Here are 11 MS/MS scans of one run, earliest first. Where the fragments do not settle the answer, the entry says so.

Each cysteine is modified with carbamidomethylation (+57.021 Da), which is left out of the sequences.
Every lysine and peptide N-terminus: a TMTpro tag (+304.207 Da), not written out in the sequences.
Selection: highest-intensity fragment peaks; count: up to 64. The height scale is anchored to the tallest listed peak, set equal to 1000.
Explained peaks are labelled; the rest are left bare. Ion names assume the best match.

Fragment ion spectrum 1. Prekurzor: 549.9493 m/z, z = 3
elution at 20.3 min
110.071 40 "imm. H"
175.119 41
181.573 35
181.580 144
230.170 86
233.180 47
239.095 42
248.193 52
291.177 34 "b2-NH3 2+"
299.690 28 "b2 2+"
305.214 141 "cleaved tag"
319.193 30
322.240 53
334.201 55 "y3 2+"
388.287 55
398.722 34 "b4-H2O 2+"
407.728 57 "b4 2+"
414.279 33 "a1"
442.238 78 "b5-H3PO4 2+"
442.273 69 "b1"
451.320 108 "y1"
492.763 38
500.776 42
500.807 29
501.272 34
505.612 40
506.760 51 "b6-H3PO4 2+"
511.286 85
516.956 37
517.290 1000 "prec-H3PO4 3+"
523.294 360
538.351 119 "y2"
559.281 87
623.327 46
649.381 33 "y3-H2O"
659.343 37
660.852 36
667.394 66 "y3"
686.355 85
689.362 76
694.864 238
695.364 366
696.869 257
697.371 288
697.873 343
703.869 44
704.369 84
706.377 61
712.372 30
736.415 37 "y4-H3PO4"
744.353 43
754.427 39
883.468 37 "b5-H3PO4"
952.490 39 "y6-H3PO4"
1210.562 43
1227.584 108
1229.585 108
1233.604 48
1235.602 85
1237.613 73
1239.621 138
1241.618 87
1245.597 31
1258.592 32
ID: HRSES(+79.97)ESK, probability 85%; HRS(+79.97)ESESK, probability 15%
Molecular formula: C53[13C]14H113N16[15N]4O25P; Organism: Mus musculus

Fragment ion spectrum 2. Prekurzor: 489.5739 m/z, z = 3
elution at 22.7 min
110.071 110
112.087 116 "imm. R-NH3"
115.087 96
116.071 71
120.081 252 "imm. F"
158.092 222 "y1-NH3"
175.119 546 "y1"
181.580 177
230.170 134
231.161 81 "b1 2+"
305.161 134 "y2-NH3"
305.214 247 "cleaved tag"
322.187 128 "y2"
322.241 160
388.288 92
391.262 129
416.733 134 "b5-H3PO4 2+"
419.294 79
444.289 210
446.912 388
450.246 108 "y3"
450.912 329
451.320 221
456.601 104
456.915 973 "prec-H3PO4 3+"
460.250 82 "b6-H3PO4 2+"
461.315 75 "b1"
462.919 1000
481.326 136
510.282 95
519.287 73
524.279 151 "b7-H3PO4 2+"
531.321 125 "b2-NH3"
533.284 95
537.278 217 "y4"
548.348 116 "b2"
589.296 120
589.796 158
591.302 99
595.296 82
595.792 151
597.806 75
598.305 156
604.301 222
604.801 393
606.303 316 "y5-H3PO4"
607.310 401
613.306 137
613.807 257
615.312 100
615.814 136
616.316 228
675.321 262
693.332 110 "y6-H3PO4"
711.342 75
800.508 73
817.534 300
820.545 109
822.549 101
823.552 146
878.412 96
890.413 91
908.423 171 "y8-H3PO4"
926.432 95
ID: RSQSS(+79.97)SQFR, probability 90%; RSQS(+79.97)SSQFR, probability 5%
Molecular formula: C51[13C]7H97N18[15N]2O22P; Organism: Mus musculus

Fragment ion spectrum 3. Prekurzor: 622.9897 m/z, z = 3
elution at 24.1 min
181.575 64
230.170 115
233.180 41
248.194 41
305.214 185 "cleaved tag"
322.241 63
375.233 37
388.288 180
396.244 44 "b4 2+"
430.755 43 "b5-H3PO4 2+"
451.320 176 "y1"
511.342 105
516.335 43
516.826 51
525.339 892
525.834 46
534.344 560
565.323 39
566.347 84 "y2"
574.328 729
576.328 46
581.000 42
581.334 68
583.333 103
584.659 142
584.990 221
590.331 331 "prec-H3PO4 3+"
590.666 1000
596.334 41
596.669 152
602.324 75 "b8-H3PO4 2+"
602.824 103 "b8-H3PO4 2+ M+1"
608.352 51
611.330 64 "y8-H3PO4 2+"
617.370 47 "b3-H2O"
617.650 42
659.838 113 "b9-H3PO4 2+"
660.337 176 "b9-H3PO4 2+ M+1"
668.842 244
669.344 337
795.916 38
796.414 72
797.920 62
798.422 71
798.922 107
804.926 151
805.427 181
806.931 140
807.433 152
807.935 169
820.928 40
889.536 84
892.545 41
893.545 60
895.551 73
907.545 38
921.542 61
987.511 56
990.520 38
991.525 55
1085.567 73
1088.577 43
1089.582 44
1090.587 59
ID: RSSRS(+79.97)VEDDK, probability 85%
Molecular formula: C61[13C]14H130N19[15N]4O29P; Organism: Mus musculus

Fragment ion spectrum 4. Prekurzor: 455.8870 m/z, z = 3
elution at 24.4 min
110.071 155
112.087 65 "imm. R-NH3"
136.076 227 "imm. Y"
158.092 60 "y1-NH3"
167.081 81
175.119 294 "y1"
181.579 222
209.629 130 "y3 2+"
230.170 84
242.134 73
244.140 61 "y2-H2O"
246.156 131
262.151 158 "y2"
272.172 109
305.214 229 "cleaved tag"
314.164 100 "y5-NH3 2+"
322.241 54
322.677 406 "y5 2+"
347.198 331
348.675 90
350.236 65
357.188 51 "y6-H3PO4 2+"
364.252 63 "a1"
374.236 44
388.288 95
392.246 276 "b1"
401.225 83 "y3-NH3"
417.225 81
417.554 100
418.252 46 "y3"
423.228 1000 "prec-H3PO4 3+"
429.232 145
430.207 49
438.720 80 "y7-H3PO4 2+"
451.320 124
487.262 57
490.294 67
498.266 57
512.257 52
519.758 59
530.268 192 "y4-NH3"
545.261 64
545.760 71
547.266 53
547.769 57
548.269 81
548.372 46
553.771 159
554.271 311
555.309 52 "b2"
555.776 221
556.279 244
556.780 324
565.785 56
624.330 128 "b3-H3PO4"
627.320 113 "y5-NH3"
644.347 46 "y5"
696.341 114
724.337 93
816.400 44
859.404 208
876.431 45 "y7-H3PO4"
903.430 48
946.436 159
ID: SYS(+79.97)PERSR, probability 99%
Molecular formula: C48[13C]7H90N15[15N]2O21P; Organism: Mus musculus

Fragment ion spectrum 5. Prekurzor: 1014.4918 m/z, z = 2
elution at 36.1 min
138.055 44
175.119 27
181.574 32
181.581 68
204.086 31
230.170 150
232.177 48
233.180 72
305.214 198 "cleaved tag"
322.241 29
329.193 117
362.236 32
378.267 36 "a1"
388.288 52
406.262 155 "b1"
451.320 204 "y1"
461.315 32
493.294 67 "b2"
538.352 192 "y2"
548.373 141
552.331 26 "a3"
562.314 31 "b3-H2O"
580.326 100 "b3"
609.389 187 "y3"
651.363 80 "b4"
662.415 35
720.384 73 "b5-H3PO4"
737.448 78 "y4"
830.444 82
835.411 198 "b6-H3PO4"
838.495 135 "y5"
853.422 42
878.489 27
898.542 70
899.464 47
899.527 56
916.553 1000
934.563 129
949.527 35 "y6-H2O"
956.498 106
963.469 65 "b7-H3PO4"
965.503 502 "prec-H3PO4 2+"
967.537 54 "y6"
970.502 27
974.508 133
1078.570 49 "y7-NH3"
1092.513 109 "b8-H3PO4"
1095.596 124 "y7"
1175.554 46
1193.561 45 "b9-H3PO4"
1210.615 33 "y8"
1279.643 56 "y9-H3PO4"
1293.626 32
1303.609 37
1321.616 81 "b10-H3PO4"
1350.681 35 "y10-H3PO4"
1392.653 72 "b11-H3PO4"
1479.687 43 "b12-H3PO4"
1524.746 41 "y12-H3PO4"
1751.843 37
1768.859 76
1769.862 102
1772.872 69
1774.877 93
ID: TSSAS(+79.97)DQETQASK, probability 99%
Molecular formula: C67[13C]14H137N18[15N]4O35P; Organism: Mus musculus

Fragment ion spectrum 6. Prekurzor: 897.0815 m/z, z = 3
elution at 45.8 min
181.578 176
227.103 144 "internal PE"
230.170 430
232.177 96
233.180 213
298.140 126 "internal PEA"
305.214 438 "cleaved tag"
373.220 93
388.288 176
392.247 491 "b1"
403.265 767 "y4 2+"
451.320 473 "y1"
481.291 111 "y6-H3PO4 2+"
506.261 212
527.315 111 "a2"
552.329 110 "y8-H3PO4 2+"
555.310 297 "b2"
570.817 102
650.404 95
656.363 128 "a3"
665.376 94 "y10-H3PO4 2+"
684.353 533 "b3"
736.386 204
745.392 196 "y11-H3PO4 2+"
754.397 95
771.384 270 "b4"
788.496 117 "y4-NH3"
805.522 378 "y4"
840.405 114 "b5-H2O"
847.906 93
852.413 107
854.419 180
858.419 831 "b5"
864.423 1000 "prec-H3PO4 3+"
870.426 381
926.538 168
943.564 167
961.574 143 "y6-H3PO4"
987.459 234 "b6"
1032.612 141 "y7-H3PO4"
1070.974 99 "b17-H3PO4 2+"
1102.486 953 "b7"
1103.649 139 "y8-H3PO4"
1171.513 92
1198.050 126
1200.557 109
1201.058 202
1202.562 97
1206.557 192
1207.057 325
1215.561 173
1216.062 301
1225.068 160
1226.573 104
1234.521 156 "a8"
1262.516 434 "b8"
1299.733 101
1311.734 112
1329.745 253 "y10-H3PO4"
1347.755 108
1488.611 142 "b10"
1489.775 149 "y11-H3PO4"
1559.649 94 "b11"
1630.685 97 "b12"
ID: SYESSEDCPEAASS(+79.97)PTRK, probability 95%; SYESSEDCPEAAS(+79.97)SPTRK, probability 5%
Molecular formula: C96[13C]14H176N25[15N]4O44PS; Organism: Mus musculus

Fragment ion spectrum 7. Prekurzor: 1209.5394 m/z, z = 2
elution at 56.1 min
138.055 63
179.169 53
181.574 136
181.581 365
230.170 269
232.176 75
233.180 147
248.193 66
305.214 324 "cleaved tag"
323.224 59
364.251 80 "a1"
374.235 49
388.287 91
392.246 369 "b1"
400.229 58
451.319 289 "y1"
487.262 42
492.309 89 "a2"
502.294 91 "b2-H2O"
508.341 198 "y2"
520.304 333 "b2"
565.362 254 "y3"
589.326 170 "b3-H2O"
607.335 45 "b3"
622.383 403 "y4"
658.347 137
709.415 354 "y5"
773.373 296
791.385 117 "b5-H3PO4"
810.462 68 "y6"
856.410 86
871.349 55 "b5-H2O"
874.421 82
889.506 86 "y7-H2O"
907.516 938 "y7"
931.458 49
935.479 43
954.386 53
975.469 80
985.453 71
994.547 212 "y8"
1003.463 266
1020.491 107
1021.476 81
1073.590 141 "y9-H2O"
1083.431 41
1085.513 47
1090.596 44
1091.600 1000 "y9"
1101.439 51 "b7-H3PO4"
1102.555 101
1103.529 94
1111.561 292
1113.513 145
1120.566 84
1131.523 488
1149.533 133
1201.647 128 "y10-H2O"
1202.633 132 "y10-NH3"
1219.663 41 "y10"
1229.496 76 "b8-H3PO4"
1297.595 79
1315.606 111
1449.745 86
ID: SQSS(+79.97)DT(+79.97)EQPSPTSGGGK, probability 50%; SQS(+79.97)S(+79.97)DTEQPSPTSGGGK, probability 35%; SQS(+79.97)SDT(+79.97)EQPSPTSGGGK, probability 15%
Organism: Mus musculus

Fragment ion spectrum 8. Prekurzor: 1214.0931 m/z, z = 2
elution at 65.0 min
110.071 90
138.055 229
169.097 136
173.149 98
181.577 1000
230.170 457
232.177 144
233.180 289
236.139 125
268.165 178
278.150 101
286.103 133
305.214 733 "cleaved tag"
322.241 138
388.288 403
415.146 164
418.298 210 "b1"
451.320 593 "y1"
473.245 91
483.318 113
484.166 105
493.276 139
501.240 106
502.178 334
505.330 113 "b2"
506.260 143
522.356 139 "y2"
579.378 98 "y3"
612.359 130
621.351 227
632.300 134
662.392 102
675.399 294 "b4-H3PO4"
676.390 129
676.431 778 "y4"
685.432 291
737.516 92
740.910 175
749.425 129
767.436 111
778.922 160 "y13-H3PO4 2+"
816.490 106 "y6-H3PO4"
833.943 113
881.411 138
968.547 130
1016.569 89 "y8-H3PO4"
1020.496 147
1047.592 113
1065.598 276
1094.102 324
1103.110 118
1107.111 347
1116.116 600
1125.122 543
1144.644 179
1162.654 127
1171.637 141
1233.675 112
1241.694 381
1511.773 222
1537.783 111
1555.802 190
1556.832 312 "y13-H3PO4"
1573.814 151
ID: LSTS(+79.97)PATRDEAAS(+79.97)PGAK, probability 90%; LST(+79.97)SPATRDEAAS(+79.97)PGAK, probability 5%
Molecular formula: C84[13C]14H167N23[15N]4O39P2; Organism: Mus musculus

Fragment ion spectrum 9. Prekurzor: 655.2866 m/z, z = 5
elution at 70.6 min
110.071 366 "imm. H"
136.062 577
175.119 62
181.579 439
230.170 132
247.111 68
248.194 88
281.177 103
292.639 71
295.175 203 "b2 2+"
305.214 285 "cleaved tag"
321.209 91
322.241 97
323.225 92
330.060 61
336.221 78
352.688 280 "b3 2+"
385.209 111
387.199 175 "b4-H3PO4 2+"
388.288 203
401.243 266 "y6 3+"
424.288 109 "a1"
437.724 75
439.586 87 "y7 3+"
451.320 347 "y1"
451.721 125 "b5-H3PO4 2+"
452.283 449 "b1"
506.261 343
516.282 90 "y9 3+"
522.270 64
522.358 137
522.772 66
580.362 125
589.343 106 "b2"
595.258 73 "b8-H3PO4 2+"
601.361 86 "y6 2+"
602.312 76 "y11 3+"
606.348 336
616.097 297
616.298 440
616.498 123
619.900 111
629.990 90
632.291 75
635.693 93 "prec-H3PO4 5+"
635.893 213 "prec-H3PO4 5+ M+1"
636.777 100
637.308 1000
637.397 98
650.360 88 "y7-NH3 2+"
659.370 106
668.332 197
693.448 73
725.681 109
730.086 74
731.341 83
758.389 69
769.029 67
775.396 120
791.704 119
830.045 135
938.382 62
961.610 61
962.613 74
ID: FHDS(+79.97)EGDDT(+79.97)EETEDYRQFRK, probability 50%; FHDS(+79.97)EGDDTEET(+79.97)EDYRQFRK, probability 35%; FHDS(+79.97)EGDDTEETEDY(+79.97)RQFRK, probability 10%
Organism: Mus musculus

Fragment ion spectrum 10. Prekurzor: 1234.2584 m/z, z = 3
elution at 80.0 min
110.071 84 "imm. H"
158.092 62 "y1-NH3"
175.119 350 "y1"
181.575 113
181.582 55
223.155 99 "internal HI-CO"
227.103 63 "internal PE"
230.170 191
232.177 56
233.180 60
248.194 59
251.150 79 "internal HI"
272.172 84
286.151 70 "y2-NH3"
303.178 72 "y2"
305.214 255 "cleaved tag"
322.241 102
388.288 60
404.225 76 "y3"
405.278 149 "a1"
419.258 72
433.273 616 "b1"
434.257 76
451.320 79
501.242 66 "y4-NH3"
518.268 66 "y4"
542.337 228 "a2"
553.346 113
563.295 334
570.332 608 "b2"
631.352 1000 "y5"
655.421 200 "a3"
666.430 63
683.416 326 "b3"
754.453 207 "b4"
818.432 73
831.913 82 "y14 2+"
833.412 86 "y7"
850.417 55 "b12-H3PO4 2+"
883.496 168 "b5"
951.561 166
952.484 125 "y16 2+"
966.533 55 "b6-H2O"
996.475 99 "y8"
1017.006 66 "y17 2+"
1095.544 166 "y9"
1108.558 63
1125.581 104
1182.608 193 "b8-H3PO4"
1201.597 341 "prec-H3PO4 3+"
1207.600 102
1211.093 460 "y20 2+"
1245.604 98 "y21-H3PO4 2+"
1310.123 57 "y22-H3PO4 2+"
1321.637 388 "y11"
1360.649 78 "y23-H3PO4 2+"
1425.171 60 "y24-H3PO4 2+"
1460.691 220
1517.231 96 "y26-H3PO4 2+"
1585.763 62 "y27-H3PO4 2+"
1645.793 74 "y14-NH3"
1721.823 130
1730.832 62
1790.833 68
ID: QHIAETES(+79.97)PYQELQGQRPEVYSDLNTQR, probability 99%
Molecular formula: C149[13C]7H244N43[15N]2O57P; Organism: Mus musculus

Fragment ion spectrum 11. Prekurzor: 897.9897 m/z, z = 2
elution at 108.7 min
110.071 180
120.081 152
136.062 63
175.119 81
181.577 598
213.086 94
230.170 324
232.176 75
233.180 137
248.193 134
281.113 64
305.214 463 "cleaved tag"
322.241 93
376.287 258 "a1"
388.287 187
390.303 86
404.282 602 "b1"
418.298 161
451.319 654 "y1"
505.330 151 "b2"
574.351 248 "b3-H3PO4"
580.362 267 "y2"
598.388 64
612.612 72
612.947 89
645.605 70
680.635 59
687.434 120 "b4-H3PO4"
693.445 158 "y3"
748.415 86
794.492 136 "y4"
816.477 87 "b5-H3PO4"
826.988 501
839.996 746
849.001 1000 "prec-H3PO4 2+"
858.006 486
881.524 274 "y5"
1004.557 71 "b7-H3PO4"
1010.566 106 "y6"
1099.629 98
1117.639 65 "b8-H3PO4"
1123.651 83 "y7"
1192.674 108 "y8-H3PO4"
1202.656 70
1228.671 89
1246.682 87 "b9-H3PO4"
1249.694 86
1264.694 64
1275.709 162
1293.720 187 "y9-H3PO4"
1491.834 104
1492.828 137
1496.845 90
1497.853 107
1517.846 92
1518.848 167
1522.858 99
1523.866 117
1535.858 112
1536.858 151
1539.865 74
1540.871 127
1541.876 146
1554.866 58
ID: VTS(+79.97)LESTLEK, probability 99%
Molecular formula: C63[13C]14H134N13[15N]4O28P

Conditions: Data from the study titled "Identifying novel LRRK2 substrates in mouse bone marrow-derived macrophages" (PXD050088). The analysed material came from Mus musculus. Conditions of this sample: material: bone marrow-derived macrophages. Digested with trypsin. Spectra were recorded on Orbitrap Eclipse using HCD fragmentation.